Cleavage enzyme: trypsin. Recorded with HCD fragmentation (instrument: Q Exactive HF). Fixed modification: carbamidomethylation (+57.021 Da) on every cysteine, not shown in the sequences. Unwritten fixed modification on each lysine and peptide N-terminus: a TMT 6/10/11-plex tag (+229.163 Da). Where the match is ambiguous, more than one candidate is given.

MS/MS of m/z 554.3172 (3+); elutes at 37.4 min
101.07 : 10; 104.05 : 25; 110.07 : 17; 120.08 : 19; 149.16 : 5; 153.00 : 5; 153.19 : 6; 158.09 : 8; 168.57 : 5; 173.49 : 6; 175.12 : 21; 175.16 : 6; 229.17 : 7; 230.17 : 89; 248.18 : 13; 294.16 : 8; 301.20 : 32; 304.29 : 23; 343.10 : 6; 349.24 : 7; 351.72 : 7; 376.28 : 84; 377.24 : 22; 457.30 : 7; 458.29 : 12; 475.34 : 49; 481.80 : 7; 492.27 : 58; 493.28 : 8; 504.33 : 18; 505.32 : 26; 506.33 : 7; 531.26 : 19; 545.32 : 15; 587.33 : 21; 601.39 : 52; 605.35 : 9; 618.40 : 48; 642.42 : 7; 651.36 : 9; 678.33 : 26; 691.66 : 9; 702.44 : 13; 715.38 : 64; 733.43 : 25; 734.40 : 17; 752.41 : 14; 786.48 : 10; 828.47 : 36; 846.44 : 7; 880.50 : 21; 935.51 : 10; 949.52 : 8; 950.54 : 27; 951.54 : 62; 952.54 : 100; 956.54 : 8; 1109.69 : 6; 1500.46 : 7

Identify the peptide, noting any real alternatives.
EVEQLMTPQK
Certainty: very strong
Alternative assignments: none in contention

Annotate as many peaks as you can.
101.07 = imm(Q) | 104.05 = imm(M) | 230.17 = intact tag | 301.20 = y3(2+) | 351.72 = y4(2+) | 376.28 = y1 | 504.33 = y2 | 587.33 = b3 | 601.39 = y3 | 702.44 = y4 | 715.38 = b4 | 828.47 = b5

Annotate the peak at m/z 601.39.
The signal at m/z 601.39 corresponds to y3, namely the last 3 residues (PQK), charge 1+.

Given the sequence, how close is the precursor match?
The error is +1.6 ppm relative to the theoretical m/z of 554.3163.